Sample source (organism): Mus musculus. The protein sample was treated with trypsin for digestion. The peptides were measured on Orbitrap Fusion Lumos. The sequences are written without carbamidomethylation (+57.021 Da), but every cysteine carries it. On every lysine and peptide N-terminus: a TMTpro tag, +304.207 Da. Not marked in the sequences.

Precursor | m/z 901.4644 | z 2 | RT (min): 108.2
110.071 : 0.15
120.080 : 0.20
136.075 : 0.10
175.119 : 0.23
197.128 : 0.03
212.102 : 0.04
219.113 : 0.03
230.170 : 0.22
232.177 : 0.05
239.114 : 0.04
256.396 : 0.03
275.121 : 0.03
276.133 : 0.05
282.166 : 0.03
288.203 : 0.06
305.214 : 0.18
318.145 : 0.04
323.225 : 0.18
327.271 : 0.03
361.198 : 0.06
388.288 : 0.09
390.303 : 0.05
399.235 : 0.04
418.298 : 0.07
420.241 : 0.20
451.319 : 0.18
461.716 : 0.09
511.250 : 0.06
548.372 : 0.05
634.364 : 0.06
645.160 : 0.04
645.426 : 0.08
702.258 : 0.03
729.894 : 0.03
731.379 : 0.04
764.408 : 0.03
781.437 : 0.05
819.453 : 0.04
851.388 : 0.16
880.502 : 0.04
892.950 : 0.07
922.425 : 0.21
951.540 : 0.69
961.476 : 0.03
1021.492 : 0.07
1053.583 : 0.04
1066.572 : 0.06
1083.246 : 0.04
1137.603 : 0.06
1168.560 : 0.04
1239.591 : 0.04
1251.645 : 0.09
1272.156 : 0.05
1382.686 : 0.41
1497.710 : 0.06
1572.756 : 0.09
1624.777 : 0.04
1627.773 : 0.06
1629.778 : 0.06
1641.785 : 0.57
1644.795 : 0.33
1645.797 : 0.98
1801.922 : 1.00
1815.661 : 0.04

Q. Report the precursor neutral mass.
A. A neutral mass of 1800.914 Da follows from (m/z − 1.00728) × 2.

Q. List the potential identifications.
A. DMNADAVFAFQLR
Estimated probability: 99%

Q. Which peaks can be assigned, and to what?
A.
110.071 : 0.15 ?
120.080 : 0.20 immonium F
136.075 : 0.10 ?
175.119 : 0.23 y(1)
197.128 : 0.03 ?
212.102 : 0.04 ?
219.113 : 0.03 ?
230.170 : 0.22 ?
232.177 : 0.05 ?
239.114 : 0.04 ?
256.396 : 0.03 ?
275.121 : 0.03 ?
276.133 : 0.05 ?
282.166 : 0.03 ?
288.203 : 0.06 y(2)
305.214 : 0.18 intact tag
318.145 : 0.04 ?
323.225 : 0.18 ?
327.271 : 0.03 ?
361.198 : 0.06 ?
388.288 : 0.09 ?
390.303 : 0.05 ?
399.235 : 0.04 y(3)-NH3
418.298 : 0.07 ?
420.241 : 0.20 b(1)
451.319 : 0.18 ?
461.716 : 0.09 ?
511.250 : 0.06 ?
548.372 : 0.05 ?
634.364 : 0.06 y(5)
645.160 : 0.04 ?
645.426 : 0.08 ?
702.258 : 0.03 ?
729.894 : 0.03 ?
731.379 : 0.04 ?
764.408 : 0.03 y(6)-NH3
781.437 : 0.05 y(6)
819.453 : 0.04 ?
851.388 : 0.16 b(5)
880.502 : 0.04 y(7)
892.950 : 0.07 precursor-NH3^2+
922.425 : 0.21 b(6)
951.540 : 0.69 y(8)
961.476 : 0.03 ?
1021.492 : 0.07 b(7)
1053.583 : 0.04 ?
1066.572 : 0.06 y(9)
1083.246 : 0.04 ?
1137.603 : 0.06 y(10)
1168.560 : 0.04 b(8)
1239.591 : 0.04 b(9)
1251.645 : 0.09 y(11)
1272.156 : 0.05 ?
1382.686 : 0.41 y(12)
1497.710 : 0.06 b(11)-NH3
1572.756 : 0.09 ?
1624.777 : 0.04 ?
1627.773 : 0.06 ?
1629.778 : 0.06 ?
1641.785 : 0.57 ?
1644.795 : 0.33 ?
1645.797 : 0.98 ?
1801.922 : 1.00 precursor
1815.661 : 0.04 ?

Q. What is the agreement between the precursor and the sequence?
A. Theoretical m/z = 901.4649, thus error = -0.6 ppm.